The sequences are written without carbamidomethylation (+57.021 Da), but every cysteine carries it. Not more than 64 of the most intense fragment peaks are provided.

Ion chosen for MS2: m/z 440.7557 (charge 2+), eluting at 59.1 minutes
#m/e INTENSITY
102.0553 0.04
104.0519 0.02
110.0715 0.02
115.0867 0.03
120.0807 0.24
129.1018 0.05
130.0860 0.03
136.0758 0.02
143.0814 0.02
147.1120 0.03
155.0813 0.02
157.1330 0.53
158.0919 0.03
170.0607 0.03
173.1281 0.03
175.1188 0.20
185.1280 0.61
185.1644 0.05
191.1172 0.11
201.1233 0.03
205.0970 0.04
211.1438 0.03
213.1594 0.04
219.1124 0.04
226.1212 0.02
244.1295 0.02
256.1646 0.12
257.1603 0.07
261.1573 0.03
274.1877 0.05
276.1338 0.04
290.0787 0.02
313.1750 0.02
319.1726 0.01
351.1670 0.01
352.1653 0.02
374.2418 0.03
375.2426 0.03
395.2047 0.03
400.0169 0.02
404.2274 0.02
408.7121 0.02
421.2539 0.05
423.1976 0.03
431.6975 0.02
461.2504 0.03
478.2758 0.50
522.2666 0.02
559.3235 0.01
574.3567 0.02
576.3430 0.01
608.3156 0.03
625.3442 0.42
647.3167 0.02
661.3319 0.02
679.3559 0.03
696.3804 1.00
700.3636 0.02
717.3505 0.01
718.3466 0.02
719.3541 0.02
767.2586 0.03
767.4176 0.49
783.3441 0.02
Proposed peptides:
#1 LAAFGFVR [0.99]
Modified residues: none
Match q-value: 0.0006
Organism: Mus musculus
Neutral mass: 879.497 Da
Order not fixed by the main ion series: none
Peak identities: 115.09 -> int(AA-CO), 120.08 -> Imm-F, 143.08 -> int(AA), 157.13 -> a2+, 158.09 -> y1-NH3+, 175.12 -> y1+, 185.13 -> b2+, 191.12 -> int(AF-CO), 205.10 -> int(FG), 219.11 -> int(AF), 256.16 -> b3+, 257.16 -> y2-NH3+, 274.19 -> y2+, 276.13 -> int(AFG), 313.18 -> y5++, 352.17 -> int(FGF), 404.23 -> y3-NH3+, 421.25 -> y3+, 423.20 -> int(AFGF), 461.25 -> y4-NH3+, 478.28 -> y4+, 608.32 -> y5-NH3+, 625.34 -> y5+, 679.36 -> y6-NH3+, 696.38 -> y6+, 767.42 -> y7+

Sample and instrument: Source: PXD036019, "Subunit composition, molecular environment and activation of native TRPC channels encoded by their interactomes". The study covers Mus musculus and Rattus norvegicus. Peptides were generated by digestion with trypsin.